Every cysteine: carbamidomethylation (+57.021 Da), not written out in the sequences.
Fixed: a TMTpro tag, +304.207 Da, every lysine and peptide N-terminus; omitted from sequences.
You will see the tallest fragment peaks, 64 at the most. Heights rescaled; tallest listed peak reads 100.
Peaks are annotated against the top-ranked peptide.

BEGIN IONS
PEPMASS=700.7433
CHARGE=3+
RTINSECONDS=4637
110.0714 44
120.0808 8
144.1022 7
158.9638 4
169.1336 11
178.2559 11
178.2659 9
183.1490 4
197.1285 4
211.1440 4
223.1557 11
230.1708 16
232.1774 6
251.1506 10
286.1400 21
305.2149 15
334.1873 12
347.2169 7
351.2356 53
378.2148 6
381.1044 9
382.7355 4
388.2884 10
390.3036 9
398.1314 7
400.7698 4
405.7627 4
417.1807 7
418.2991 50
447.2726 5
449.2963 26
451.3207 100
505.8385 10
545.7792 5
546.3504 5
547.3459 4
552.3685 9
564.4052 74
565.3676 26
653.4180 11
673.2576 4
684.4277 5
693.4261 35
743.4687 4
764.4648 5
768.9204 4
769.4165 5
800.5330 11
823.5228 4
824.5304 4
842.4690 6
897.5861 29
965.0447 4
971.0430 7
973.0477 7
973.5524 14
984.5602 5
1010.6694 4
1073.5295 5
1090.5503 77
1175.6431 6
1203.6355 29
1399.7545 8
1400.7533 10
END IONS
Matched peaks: 451.32 y1 +K; 564.41 y2 +L; 351.24 y3++ +H; 800.53 y4 +V; 400.77 y4++; 897.59 y5 +P; 449.30 y5++; 1010.67 y6 +L; 505.84 y6++; 418.30 b1 +L; 565.37 b2 +F; 693.43 b3 +Q; 764.46 b4 +A; 1090.55 b7 +D(-h2o)ND; 1203.64 b8 +L; 1399.75 b10 +PV; 1073.53 b7-NH3; 390.30 a1; 1175.64 a8; 169.13 int. PV-CO; 183.15 int. LP-CO; 197.13 int. PV; 211.14 int. LP; 223.16 int. HL-CO; 251.15 int. HL; 334.19 int. PVH; 398.13 int. AD(-h2o)ND; 447.27 int. LPVH; 110.07 imm(H); 120.08 imm(F); 305.21 tag ion; 1400.75 b10 iso1
Candidate: LFQAD(-h2o)NDLPVHLK (prob. 0.45) / LFQADND(-h2o)LPVHLK (prob. 0.45)
From protein: Cytochrome c oxidase subunit 7A1, mitochondrial (Cox7a1, P56392)
Protein positions: 32-44
Neutral mass: 2099.208 Da

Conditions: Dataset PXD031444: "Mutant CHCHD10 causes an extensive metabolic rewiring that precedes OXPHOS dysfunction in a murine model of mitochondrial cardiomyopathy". Sample species: Mus musculus. The sample: material: heart. enzyme=trypsin. Fragmentation: HCD; instrument: Orbitrap Fusion Lumos.